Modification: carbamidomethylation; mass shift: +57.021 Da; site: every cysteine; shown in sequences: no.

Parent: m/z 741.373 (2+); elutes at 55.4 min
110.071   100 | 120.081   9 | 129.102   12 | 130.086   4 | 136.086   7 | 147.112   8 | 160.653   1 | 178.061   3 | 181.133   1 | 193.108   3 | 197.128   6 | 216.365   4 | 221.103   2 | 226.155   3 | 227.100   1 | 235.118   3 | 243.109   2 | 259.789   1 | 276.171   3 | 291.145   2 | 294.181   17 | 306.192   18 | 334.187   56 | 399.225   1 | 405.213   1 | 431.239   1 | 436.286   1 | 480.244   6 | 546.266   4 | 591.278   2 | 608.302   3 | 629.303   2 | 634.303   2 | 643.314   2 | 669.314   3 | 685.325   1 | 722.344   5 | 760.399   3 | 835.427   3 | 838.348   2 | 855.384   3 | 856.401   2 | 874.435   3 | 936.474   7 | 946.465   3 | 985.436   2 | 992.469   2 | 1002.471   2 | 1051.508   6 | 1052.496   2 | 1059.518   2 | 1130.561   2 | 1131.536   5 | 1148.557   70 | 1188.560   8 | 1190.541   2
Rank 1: [Delta:H(2)C(2)]-LGHPDTLNQGEFK
Certainty: very likely
Alternative assignments: none
Modified residues: an acetaldehyde adduct on the N-terminus; Monoisotopic mass: 1480.7310 Da; Backbone bonds with an ion: 11 of 12; Taxon: Homo sapiens; Measured neutral mass: 1480.731 Da; Order taken from the database: L1-G2
Labelled peaks:
110.071 imm(H)
120.081 imm(F)
129.102 y1-H2O+
130.086 y1-NH3+
147.112 y1+
197.128 b2+
235.118 internal-HP
243.109 internal-NQ
276.171 y2-H2O+
294.181 y2+
306.192 a3+
334.187 b3+
405.213 y3-H2O+
431.239 b4+
480.244 y4+
546.266 b5+
591.278 y5-NH3+
608.302 y5+
629.303 b6-H2O+
634.303 y11-H2O++
643.314 y11++
669.314 internal-PDTLNQ
722.344 y6+
760.399 b7+
835.427 y7+
874.435 b8+
936.474 y8+
1051.508 y9+
1059.518 b10+
1131.536 y10-NH3+
1148.557 y10+
1188.560 b11+

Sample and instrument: Material from Homo sapiens was analysed. Conditions of this sample: material: wound fluid; clinical group: fingertip amputation wound; treatment: silicone finger cap. Protease used: trypsin. Analysis was carried out on Q Exactive HF.